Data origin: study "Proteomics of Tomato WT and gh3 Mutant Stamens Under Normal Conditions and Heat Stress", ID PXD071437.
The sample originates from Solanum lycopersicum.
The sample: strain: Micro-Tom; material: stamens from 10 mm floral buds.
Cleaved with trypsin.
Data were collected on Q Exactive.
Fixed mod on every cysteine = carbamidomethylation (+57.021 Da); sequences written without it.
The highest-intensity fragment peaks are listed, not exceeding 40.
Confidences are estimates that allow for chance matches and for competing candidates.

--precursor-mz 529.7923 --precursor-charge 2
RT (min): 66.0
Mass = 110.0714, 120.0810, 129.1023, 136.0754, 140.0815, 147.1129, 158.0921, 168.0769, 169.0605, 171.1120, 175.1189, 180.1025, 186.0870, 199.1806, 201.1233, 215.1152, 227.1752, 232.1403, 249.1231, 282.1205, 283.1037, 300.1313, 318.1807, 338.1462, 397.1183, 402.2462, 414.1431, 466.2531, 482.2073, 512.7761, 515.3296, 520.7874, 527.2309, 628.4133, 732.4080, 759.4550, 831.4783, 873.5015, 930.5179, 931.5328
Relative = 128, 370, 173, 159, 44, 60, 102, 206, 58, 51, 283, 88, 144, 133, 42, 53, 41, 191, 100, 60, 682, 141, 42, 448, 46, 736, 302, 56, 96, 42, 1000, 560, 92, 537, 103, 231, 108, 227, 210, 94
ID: QGNMLLGLGR 99%
Modified residues: none
Formula: C44H79N15O13S
Intensity explained: 73%
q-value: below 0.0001
Source protein: Prohibitin (LOC101253149, A0A3Q7ISI0)
Residues: 286-295
Organism: Solanum lycopersicum
Neutral mass: 1057.570 Da
Residues the ladder does not order: G7-L8
Labelled peaks: 158.0921 (a2), 168.0769 (b2-H2O), 169.0605 (b2-NH3), 171.1120 (internal-LG), 175.1189 (y1), 186.0870 (b2), 199.1806 (internal-LL-CO), 215.1152 (y2-NH3), 227.1752 (internal-LL), 232.1403 (y2), 282.1205 (b3-H2O), 283.1037 (b3-NH3), 300.1313 (b3), 402.2462 (y4), 414.1431 (b4-NH3), 515.3296 (y5), 520.7874 (precursor-H2O(2+)), 527.2309 (b5-NH3), 628.4133 (y6), 759.4550 (y7), 873.5015 (y8), 930.5179 (y9)